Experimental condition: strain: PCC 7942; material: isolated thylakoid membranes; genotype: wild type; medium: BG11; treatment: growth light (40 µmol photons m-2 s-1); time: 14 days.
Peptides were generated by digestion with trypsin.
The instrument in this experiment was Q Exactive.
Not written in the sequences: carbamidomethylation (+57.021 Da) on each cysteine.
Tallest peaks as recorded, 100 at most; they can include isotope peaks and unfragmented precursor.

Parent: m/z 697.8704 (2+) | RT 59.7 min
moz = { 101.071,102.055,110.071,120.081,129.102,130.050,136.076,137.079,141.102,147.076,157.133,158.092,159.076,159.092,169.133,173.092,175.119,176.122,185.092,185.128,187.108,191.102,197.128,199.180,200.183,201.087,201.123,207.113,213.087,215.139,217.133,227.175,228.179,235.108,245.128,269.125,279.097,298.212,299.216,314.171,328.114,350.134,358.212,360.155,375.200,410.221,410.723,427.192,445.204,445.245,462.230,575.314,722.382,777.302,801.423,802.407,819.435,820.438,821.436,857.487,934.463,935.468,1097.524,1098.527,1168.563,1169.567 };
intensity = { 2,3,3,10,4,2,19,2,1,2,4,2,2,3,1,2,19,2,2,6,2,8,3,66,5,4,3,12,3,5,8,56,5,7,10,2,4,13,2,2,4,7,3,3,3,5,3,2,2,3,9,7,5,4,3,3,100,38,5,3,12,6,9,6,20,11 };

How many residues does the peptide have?
Its length is 12 residues.

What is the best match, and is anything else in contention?
LLAYDPFISAER
Probability: 99%

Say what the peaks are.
[(175.119, "y1 +R"), (375.200, "y3 +AE"), (462.230, "y4 +S"), (575.314, "y5 +I"), (722.382, "y6 +F"), (819.435, "y7 +P"), (410.221, "y7(2+)"), (934.463, "y8 +D"), (1097.524, "y9 +Y"), (1168.563, "y10 +A"), (227.175, "b2 +LL"), (298.212, "b3 +A"), (158.092, "y1-17"), (445.204, "y4-17"), (801.423, "y7-18"), (802.407, "b7-18"), (199.180, "a2"), (157.133, "LA-28 internal"), (159.076, "SA internal"), (173.092, "AE-28 internal"), (185.092, "DP-28 internal"), (185.128, "LA internal"), (201.087, "AE internal"), (201.123, "IS internal"), (207.113, "AY-28 internal"), (213.087, "DP internal"), (217.133, "PF-28 internal"), (235.108, "AY internal"), (245.128, "PF internal"), (279.097, "YD internal"), (350.134, "AYD internal"), (358.212, "PFI internal"), (360.155, "DPF internal"), (445.245, "PFIS internal"), (102.055, "imm E"), (120.081, "imm F"), (136.076, "imm Y"), (137.079, "imm Y+i"), (176.122, "y1+i"), (200.183, "a2+i"), (228.179, "b2+i"), (299.216, "b3+i"), (410.723, "y7(2+)+i"), (820.438, "y7+i"), (821.436, "y7+2i"), (935.468, "y8+i"), (1098.527, "y9+i"), (1169.567, "y10+i")]

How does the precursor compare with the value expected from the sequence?
We calculate m/z 697.8694, so the error is +1.5 ppm.

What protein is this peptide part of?
D-3-phosphoglycerate dehydrogenase (Synpcc7942_1501, Q31N38), residues 182 to 193.